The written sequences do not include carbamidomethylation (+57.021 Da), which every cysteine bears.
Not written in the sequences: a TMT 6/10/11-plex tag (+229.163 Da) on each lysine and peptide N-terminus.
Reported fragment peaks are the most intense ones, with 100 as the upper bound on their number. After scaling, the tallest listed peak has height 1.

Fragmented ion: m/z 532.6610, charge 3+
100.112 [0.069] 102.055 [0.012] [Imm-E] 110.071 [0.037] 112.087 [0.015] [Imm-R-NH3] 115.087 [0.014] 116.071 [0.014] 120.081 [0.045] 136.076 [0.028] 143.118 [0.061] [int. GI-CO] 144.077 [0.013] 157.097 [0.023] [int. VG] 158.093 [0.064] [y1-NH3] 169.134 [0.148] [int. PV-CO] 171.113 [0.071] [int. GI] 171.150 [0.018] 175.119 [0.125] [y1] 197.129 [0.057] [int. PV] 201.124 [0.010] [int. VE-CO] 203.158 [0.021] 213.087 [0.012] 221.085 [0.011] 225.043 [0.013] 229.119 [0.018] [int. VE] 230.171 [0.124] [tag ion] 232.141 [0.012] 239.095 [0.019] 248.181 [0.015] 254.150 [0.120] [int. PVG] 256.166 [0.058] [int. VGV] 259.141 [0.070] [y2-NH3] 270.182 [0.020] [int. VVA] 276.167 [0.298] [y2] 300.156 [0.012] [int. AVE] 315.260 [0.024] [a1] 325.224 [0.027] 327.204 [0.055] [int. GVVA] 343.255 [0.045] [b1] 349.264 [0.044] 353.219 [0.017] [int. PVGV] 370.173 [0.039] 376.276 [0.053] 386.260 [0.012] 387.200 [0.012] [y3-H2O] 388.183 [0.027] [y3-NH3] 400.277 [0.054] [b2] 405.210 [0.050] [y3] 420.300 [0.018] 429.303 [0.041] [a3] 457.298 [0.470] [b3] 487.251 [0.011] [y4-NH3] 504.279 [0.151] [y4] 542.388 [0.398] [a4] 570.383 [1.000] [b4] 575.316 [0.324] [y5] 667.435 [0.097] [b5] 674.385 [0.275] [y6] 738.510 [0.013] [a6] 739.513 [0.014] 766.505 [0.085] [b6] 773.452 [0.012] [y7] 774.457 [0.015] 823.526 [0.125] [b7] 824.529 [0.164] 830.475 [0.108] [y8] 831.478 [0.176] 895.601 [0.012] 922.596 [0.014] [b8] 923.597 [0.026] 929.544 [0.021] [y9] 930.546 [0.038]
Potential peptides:
- LGGIPVGVVAVETR, 99%
Modifications: only the fixed ones
Calculated mass: 1594.9609 Da
Precursor error: +0.1 ppm
Matched intensity: 83%
Bonds covered: 13 of 13
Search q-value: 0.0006
Protein: Acetyl-CoA carboxylase 1 (ACACA, Q13085)
Organism: Homo sapiens

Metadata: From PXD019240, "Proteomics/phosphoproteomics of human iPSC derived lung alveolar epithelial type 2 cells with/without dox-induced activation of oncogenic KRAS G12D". The material is from Homo sapiens. Sample conditions: strain: iPSC line with NKX2-1 GFP and SFTPC tdTomato reporters; material: iPSC-derived alveolar epithelial type 2 cells; genotype: doxycycline-inducible KRAS G12D in AAVS1; extract: whole proteome; tmt mix: doxycycline vs vehicle. Cleavage enzyme: trypsin. Source instrument: Q Exactive HF-X. Charge deconvolution was applied to those fragments whose charge was readable.